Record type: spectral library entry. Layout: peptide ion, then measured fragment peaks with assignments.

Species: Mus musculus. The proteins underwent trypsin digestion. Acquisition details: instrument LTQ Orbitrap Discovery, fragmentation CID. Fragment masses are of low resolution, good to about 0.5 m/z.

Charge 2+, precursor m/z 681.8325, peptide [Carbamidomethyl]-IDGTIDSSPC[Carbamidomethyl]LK
249.24	12.5
312.28	8.1
416.87	8.7
426.27	21.8 b4-H2O
444.20	12.3 b4
463.88	9.9
466.39	9.7
470.96	7.8
483.28	76.9
484.35	27.6
489.13	7.6
499.42	16.3
506.27	7.7
516.46	7.2
517.29	27.3 y4
520.92	7.4
525.23	7.8
534.18	21.6
534.89	7.4
539.14	18.1
542.81	49.2
543.46	15.5
557.30	12.3 b5
584.14	8.4
596.45	25.1
597.56	13.7
604.40	11.8 y5
606.85	9.7
613.23	10.7
614.17	7.2
619.65	13.0
624.14	9.8
627.11	12.5
649.01	9.2
650.02	31.2
651.20	12.8
651.91	7.7
654.21	14.0 b6-H2O
691.41	19.2 y6
757.26	10.3
765.31	11.9
777.26	10.2
806.37	78.4 y7
809.72	13.4
810.35	14.0
827.41	100.0
828.37	45.6
829.46	21.6
836.19	8.1
838.54	7.1
846.33	8.8 b8
863.41	10.0
878.36	8.3
919.39	35.7 y8
926.46	24.7
927.56	12.0
928.76	7.5
1020.29	8.5
1077.38	17.4 y10
1084.49	23.7
1085.31	9.2
1174.44	11.8
1186.79	9.0
1192.52	24.4 y11
Estimated confidence: highly likely

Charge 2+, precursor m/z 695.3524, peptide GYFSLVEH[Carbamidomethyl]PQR
295.16	8.7
382.63	6.3
400.23	92.8 y3
401.38	8.1 y3 isotope
412.00	7.2
437.08	7.5 b4-H2O
468.38	18.8 y7++
502.05	12.0
507.60	7.3
512.00	30.5 y8++
522.91	7.8
532.18	7.8
533.23	7.7
540.26	8.0 a5
546.57	8.0
549.64	16.5
554.22	6.5
558.65	7.0
576.36	16.2 y4-H2O or y9-H2O++
577.23	6.5
580.54	6.5
585.48	52.0 y9++
594.34	100.0 y4
595.42	19.1 y4 isotope
620.45	7.3
622.16	7.6
631.18	11.4
633.49	6.5
645.31	10.5
649.18	29.0
651.77	7.3
660.33	12.0
661.64	6.7
664.05	6.9
666.43	10.7
705.55	7.6
706.88	9.8
723.39	76.7 y5
724.42	29.8 y5 isotope
742.41	8.0
777.99	10.3
779.52	9.8
791.41	9.2
796.22	7.2
822.42	71.7 y6
823.47	36.5 y6 isotope
842.53	9.5
845.42	8.0
898.72	10.7
935.26	27.0
936.03	8.2
962.18	21.6
963.32	10.1
972.25	8.0
990.34	79.0 b8
991.36	31.4 b8 isotope
1022.45	15.2 y8
1023.49	6.8 y8 isotope
1095.42	9.5
1112.89	6.3
1113.68	13.4
1114.48	7.2
1215.56	6.6 b10
1216.50	9.7
Estimated confidence: highly likely

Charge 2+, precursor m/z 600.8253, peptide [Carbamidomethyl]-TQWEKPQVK
176.20	8.9
226.22	6.9
242.07	7.4
269.04	5.5 b2-H2O
287.08	27.9 b2
319.28	4.7
336.25	14.6
337.33	5.9
357.38	4.5
408.33	4.5
425.52	6.3
453.33	9.9
454.04	6.5
457.74	5.6 y7++
459.74	8.5
468.47	19.3
469.83	5.0
471.37	44.4 y4
472.47	14.0 y4 isotope
473.35	10.9
513.08	23.2
513.95	6.4
519.11	5.1
521.84	7.2 y8++
525.35	5.3
527.86	5.3
533.01	15.9
538.36	5.3
552.65	8.2
554.15	5.1
555.18	5.0
556.21	5.2
557.07	6.5
561.55	23.9
564.85	6.0
565.79	5.9
566.46	4.9
567.41	11.9
569.55	9.5
570.76	9.6
574.41	18.8
623.51	6.3
656.35	4.3
679.47	4.4
710.47	12.7
723.46	8.0
724.25	6.2
728.36	35.1 y6
729.40	10.0 y6 isotope
735.33	13.9
736.46	8.6
740.38	5.0
768.40	6.2
769.48	9.0
819.47	5.7
836.18	10.7
850.67	13.9
882.38	5.1
897.60	4.8
914.40	100.0 y7
915.44	35.4 y7 isotope
926.46	6.5
935.53	5.4
1054.39	15.2 b8
Estimated confidence: highly likely